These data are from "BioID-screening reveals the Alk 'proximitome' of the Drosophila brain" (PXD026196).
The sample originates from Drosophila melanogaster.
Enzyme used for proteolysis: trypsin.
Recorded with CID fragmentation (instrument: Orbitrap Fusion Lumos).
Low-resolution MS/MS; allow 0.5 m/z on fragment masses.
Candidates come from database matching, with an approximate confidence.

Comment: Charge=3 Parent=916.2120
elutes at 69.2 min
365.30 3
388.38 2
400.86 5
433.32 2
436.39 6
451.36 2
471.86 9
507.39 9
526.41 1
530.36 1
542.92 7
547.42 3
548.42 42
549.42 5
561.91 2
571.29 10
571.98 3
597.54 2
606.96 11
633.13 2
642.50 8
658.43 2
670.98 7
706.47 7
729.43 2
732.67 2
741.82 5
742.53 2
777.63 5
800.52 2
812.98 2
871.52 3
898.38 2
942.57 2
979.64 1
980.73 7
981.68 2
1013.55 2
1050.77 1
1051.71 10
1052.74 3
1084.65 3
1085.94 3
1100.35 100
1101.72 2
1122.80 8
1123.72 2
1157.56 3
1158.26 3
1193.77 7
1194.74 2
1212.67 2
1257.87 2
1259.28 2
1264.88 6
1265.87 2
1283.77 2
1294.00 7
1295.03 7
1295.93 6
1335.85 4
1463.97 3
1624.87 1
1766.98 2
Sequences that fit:
  [TMTpro]-GAPGAAAAAAAGAAGAAAAAAK[TMTpro]PK[TMTpro] (confidence 99%)
Mods: a TMTpro tag on the N-terminus, a TMTpro tag on K22 and a TMTpro tag on K24
Elemental formula: C102[13C]21H207N29[15N]6O34
Calculated mass: 2745.6071 Da
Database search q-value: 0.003
Organism: Drosophila melanogaster
Order taken from the database: G1-A5
Annotation: [(451.36, "y(1)"), (548.42, "y(2)"), (980.73, "y(3)"), (1051.71, "y(4)"), (1122.80, "y(5)"), (1264.88, "y(7)"), (1335.85, "y(8)"), (1463.97, "y(10)"), (732.67, "y(10)++"), (658.43, "b(5)"), (729.43, "b(6)"), (800.52, "b(7)"), (871.52, "b(8)"), (942.57, "b(9)"), (471.86, "b(9)++"), (1013.55, "b(10)"), (507.39, "b(10)++"), (1084.65, "b(11)"), (571.29, "b(12)++"), (1212.67, "b(13)"), (606.96, "b(13)++"), (1283.77, "b(14)"), (642.50, "b(14)++"), (670.98, "b(15)++"), (706.47, "b(16)++"), (777.63, "b(18)++"), (1624.87, "b(19)"), (1766.98, "b(21)"), (1100.35, "b(22)++"), (549.42, "y(2) 13C"), (981.68, "y(3) 13C"), (1052.74, "y(4) 13C"), (1265.87, "y(7) 13C")]